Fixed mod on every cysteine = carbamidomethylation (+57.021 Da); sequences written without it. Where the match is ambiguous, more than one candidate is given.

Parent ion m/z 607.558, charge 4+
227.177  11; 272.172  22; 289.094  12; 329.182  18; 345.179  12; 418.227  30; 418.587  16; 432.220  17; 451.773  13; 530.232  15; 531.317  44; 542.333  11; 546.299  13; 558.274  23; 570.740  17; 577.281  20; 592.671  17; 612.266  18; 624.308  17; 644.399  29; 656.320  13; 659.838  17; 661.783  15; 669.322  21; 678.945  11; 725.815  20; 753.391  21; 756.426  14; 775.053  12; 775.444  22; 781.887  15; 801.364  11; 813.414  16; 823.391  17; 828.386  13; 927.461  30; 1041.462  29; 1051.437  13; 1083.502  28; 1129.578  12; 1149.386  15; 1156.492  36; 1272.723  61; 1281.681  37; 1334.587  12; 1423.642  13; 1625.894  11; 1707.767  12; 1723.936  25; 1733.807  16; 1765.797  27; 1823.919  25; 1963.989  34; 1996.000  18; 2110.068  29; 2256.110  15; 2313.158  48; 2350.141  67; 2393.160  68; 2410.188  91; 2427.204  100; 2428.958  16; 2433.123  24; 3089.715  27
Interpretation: NGFIQSLKDDPSVSKEILAEAK and a calcium ion in place of two protons (+37.947 Da), position not fixed by the fragments
Chance of being right: 0.40
Runners-up: -
Observed mass: 2426.203 Da
Fragment assignments: 418.227 (y4) | 531.317 (y5) | 644.399 (y6) | 1996.000 (y18) | 2256.110 (y20) | 2313.158 (y21) | 432.220 (b4) | 1041.462 (b9) | 1156.492 (b10) | 329.182 (y3-H2O) | 756.426 (y7-NH3) | 661.783 (b12-H2O++) | 1765.797 (b16-H2O) | 2427.204 (precursor)

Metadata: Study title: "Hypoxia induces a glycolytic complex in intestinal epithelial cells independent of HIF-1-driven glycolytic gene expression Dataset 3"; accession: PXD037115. The sample derives from Homo sapiens. The sample: strain: Caco-2; material: cells. Peptides were produced with trypsin as the protease. Data acquired on Q Exactive. These are deconvoluted peaks, so an ion of higher charge, the precursor included, can appear at its 1+ m/z.